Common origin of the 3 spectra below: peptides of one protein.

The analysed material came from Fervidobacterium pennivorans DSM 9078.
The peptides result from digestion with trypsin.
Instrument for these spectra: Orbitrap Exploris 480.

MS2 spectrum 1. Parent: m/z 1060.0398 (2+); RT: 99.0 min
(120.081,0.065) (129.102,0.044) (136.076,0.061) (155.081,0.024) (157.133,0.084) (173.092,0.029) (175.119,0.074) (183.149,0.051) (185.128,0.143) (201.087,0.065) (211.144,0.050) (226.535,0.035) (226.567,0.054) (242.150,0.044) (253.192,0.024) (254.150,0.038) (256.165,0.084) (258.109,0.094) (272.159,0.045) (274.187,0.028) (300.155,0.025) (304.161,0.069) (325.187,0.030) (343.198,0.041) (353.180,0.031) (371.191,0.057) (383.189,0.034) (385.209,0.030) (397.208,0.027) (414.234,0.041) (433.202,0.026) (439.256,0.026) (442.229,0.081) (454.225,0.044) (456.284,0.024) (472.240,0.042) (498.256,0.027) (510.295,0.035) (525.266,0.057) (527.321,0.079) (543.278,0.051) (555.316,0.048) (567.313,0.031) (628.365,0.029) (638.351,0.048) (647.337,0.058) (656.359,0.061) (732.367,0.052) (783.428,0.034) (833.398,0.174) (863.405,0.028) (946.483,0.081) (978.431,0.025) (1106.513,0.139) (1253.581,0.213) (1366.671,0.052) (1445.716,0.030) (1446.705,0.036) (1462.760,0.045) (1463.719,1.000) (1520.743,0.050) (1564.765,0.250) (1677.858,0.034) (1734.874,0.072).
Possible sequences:
* ALAEGLTPIFC(cam)IGETLEER (prob. 0.99)
Interpreted peaks: 120.08 (Imm-F), 157.13 (a2), 173.09 (internal AE-CO), 175.12 (y1), 183.15 (internal PI-CO), 185.13 (b2), 201.09 (internal AE), 211.14 (internal PI), 254.15 (internal GLT-H2O), 256.17 (b3), 258.11 (internal AEG), 272.16 (internal GLT), 300.16 (internal EGL), 304.16 (y2), 371.19 (internal LAEG), 385.21 (b4), 414.23 (a5), 433.20 (y3), 442.23 (b5), 527.32 (a6), 555.32 (b6), 628.37 (a7), 638.35 (b7-H2O), 647.34 (y5), 656.36 (b7), 732.37 (y12++), 833.40 (y7), 946.48 (y8), 1106.51 (y9), 1253.58 (y10), 1366.67 (y11), 1445.72 (y12-H2O), 1463.72 (y12), 1564.77 (y13), 1677.86 (y14), 1734.87 (y15)

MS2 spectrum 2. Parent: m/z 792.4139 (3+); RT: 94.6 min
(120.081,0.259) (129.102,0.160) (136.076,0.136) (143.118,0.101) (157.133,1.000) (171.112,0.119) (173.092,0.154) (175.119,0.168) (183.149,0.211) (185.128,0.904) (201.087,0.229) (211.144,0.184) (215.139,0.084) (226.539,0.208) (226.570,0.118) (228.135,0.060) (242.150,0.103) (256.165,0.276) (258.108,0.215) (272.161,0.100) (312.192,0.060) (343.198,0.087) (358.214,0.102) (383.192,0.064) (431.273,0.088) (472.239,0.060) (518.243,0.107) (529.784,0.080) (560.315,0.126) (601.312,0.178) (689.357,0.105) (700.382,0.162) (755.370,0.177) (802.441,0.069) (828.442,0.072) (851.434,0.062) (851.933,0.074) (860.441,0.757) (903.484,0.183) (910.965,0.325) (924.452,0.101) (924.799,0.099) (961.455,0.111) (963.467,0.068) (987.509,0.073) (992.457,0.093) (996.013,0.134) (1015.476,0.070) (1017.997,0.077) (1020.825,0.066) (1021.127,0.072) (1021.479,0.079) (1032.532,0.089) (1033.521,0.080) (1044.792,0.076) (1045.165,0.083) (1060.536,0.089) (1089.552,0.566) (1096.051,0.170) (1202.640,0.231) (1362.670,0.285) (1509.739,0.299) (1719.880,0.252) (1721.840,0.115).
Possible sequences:
* ALAEGLTPIFC(cam)IGETLEERQK (prob. 0.99)
Interpreted peaks: 120.08 (Imm-F), 129.10 (y1-H2O), 143.12 (internal GL-CO), 157.13 (a2), 171.11 (internal GL), 173.09 (internal AE-CO), 183.15 (internal PI-CO), 185.13 (b2), 201.09 (internal AE), 211.14 (internal PI), 215.14 (internal LT), 256.17 (b3), 258.11 (internal AEG), 272.16 (internal GLT), 312.19 (internal LTP), 358.21 (internal PIF), 431.27 (y3), 518.24 (internal PIFC(cam)), 560.32 (y4), 689.36 (y5), 755.37 (y12++), 802.44 (y6), 851.43 (y14-H2O++), 851.93 (y14-NH3++), 860.44 (y14++), 903.48 (y7), 910.97 (y15++), 987.51 (y17-NH3++), 996.01 (y17++), 1032.53 (y8), 1060.54 (y18++), 1089.55 (y9), 1096.05 (y19++), 1202.64 (y10), 1362.67 (y11), 1509.74 (y12), 1719.88 (y14)

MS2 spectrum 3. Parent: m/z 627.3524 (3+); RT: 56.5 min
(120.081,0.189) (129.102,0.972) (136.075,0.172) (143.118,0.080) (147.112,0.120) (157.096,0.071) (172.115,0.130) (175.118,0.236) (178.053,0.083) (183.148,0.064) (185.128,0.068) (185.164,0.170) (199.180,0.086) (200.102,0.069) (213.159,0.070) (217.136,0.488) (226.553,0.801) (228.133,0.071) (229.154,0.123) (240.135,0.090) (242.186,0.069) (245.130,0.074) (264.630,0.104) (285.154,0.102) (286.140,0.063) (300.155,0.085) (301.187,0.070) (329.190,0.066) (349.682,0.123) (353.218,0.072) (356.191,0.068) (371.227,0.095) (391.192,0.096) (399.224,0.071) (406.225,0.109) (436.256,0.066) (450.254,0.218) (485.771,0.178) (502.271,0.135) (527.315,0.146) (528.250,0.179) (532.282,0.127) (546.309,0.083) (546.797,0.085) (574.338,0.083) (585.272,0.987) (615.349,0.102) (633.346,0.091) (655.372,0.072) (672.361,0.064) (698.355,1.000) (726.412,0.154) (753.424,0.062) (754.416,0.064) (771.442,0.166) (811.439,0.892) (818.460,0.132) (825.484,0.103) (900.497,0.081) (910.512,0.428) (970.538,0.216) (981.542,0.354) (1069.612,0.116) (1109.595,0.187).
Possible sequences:
* MLKELGVQAVIIGHSER (prob. 0.99)
Interpreted peaks: 129.10 (internal GV-CO), 157.10 (internal GV), 175.12 (y1), 185.16 (internal VI-CO), 200.10 (internal QA), 213.16 (internal VI), 217.14 (a2), 228.13 (internal VQ), 242.19 (internal LK), 245.13 (b2), 264.63 (y4++), 285.15 (internal GVQ), 300.16 (internal ELG), 349.68 (y6++), 353.22 (internal LKE-H2O), 356.19 (internal GVQA), 371.23 (internal LKE), 391.19 (y3), 399.22 (internal ELGV), 406.23 (y7++), 450.25 (b8++), 485.77 (b9++), 502.27 (b4), 528.25 (y4), 546.80 (y10-NH3++), 585.27 (y5), 615.35 (b5), 633.35 (y12++), 698.36 (y6), 753.42 (b7-H2O), 754.42 (y14++), 771.44 (b7), 811.44 (y7), 818.46 (y15++), 910.51 (y8), 970.54 (b9), 981.54 (y9), 1069.61 (b10), 1109.60 (y10)

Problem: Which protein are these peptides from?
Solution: Triosephosphate isomerase (tpiA, H9UA75).

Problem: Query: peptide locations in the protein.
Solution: MLKELGVQAVIIGHSER (71-87), ALAEGLTPIFCIGETLEER (105-123), ALAEGLTPIFCIGETLEERQK (105-125).

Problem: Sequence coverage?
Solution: They cover 38 of 243 residues (16%).